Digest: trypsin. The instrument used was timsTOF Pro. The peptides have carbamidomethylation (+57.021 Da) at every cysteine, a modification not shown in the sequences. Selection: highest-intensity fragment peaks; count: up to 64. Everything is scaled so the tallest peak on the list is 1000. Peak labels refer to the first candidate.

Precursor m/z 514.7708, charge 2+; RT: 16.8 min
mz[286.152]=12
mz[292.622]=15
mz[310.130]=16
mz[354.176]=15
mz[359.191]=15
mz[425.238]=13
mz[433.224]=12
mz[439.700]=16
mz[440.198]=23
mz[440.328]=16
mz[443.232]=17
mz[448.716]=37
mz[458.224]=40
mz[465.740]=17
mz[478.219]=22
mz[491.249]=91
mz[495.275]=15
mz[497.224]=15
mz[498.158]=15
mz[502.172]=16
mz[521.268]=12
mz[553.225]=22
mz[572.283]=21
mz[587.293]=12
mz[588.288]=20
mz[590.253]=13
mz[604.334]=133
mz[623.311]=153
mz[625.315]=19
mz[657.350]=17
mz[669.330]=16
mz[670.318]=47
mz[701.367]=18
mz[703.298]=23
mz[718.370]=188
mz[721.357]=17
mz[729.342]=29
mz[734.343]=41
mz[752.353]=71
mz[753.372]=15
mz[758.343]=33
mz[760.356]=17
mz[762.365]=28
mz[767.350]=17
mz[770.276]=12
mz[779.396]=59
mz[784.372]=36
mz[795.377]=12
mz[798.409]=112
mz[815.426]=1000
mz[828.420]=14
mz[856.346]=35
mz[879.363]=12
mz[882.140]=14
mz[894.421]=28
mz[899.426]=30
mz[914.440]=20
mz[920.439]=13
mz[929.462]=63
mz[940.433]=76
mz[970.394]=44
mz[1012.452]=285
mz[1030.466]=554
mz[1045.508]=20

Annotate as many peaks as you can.
815.426: y_7
718.370: y_6
604.334: y_5
798.409: y_7-NH3
491.249: y_4
929.462: y_8
458.224: internal-LTNE
521.268: b_5-NH3
587.293: y_5-NH3

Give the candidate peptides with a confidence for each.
{"VNPNLTNEK": "confident"}

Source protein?
TonB-dependent receptor (BKM63_04855, A0A1J7BY14), residues 673 to 681 (not unique: other genes encoding it, 1).

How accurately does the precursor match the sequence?
The calculated m/z comes out at 514.7722, for an error of -2.7 ppm.